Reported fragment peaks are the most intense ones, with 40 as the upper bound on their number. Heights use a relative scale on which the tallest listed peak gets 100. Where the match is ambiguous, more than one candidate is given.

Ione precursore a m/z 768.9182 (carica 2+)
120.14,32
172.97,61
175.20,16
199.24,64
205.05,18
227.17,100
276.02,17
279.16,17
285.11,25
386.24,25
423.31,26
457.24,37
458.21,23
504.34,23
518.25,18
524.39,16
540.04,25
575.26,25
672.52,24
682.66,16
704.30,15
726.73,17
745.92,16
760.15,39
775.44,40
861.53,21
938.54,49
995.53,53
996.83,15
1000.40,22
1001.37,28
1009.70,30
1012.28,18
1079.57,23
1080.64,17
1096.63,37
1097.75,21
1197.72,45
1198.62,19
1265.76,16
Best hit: ILLTTGYAEASLER - confident, 99%
Modifications: none | Formula: C68H113N17O23 | Calculated monoisotopic mass: 1535.8195 Da | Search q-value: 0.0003
Peak assignments:
175.20 → y(1)
504.34 → y(4)
575.26 → y(5)
704.30 → y(6)
775.44 → y(7)
938.54 → y(8)
995.53 → y(9)
1096.63 → y(10)
1197.72 → y(11)
227.17 → b(2)
1079.57 → y(10)-NH3
540.04 → y(10)-H2O++
423.31 → b(4)-H2O
524.39 → b(5)-H2O
199.24 → a(2)
760.15 → precursor-H2O++
1080.64 → y(10)-NH3 iso1
1097.75 → y(10) iso1
1198.62 → y(11) iso1

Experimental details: Species: Methylorubrum extorquens PA1. The sample: strain: PA1; material: bacterial cells. The peptides come from proteins digested with trypsin. Spectra were recorded on Orbitrap Fusion using HCD fragmentation. Low-resolution MS/MS; allow 0.5 m/z on fragment masses.